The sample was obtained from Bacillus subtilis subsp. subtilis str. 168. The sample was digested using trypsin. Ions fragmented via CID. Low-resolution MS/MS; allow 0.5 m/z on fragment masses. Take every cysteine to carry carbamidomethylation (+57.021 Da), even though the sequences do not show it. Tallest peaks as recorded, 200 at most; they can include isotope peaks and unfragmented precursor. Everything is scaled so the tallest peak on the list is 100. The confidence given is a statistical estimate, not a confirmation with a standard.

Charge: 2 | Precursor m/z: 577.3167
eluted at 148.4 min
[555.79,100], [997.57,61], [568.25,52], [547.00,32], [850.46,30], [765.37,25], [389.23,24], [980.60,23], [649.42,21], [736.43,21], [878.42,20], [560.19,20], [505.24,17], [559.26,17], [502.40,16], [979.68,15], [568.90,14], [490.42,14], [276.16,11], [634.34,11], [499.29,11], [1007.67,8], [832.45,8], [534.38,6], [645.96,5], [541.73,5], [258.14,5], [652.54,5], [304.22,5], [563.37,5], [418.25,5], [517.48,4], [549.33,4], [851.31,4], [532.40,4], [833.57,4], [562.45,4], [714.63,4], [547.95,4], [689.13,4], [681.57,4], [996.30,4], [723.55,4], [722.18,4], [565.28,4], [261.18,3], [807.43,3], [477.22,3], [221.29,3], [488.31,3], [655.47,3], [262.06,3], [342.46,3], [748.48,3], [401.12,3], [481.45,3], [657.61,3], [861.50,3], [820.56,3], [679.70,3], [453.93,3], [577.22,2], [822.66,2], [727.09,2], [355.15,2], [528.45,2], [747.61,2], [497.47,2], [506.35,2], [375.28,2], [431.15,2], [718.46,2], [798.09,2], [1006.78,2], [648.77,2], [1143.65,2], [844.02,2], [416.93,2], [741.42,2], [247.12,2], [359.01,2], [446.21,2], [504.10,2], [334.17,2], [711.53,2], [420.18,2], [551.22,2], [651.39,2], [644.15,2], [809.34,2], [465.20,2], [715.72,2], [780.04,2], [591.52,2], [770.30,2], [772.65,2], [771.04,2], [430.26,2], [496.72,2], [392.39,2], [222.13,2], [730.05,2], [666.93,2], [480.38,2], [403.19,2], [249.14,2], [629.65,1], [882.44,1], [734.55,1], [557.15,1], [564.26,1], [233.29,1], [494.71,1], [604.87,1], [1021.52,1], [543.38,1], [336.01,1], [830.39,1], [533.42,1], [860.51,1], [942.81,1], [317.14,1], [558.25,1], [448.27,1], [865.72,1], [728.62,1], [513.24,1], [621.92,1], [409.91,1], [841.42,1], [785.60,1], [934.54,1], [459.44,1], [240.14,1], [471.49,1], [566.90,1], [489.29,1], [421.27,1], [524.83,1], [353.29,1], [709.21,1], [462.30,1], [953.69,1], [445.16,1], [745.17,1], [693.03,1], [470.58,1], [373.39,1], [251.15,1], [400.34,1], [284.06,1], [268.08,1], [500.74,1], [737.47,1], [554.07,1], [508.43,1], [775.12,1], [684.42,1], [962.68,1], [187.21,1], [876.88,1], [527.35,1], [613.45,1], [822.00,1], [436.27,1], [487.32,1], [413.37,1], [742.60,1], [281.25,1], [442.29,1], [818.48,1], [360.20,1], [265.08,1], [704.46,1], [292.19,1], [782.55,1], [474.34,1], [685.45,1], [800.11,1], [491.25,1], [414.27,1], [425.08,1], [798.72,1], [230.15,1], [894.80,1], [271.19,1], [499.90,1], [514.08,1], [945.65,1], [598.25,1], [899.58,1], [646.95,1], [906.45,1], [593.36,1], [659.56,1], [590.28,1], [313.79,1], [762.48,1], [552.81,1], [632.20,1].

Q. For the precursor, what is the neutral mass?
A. 1152.619 Da, which is the difference m/z − 1.00728 multiplied by 2.

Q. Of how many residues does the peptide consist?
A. It contains 9 residues.

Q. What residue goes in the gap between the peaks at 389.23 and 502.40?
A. The observed gap, 113.17, agrees with the residue mass of leucine or isoleucine (L/I), 113.08.

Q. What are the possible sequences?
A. [Carbamyl]-LFNSFLIEK [0.90]

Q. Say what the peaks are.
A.
mz,ion
258.14,y2-18
276.16,y2 or a2
304.22,b2
389.23,y3
401.12,b3-17
418.25,b3
477.22,a4
488.31,b4-17
489.29,b4-17 isotope
490.42,y8-18(2+)
499.29,y8(2+)
502.40,y4
505.24,b4
506.35,b4 isotope
568.25,p-18(2+)
634.34,b5-18
649.42,y5
718.46,y6-18
736.43,y6
737.47,y6 isotope
765.37,b6
832.45,y7-18
833.57,y7-18 isotope
850.46,y7
851.31,y7 isotope
861.50,b7-17
878.42,b7
980.60,y8-17
997.57,y8
1007.67,b8

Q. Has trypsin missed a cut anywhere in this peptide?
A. No missed cleavages.

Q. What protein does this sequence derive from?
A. DNA topoisomerase 3 (topB, P96583), residues 525 to 533.

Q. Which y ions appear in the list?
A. y3, y4, y5, y6, y7 and y8.